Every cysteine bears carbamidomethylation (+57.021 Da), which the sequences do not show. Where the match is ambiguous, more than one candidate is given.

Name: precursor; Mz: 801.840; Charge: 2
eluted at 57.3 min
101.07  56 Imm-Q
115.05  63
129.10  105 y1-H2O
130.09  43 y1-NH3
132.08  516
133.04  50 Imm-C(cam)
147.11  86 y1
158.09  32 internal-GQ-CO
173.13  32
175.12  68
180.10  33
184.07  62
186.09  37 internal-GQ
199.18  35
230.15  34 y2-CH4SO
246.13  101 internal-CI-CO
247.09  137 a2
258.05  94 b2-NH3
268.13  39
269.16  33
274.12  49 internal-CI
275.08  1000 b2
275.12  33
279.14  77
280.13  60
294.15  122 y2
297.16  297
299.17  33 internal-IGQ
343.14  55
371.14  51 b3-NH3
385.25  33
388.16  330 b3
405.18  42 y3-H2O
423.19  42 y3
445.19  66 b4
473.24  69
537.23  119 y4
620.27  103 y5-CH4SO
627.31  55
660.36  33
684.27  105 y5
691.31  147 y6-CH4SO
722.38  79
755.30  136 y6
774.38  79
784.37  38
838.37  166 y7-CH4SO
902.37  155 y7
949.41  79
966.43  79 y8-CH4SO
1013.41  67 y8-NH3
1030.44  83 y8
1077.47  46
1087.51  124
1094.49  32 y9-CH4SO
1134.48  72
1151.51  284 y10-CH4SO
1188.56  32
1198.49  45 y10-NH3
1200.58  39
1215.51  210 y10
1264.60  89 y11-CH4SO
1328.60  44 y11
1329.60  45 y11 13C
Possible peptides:
#1 NCIGQQFAM[+15.9949]NEM[+15.9949]K, 0.99
Share of listed intensity explained: 67%
Bond coverage: 11 of 12
Protein: Cytochrome P450 4B1 (Cyp4b1, Q64462)
Taxon: Mus musculus

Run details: Source organism: Mus musculus. Experimental condition: genotype: wild type; material: lung; extract: integral membrane fraction (carbonate-extracted); time: adult. Protease: trypsin.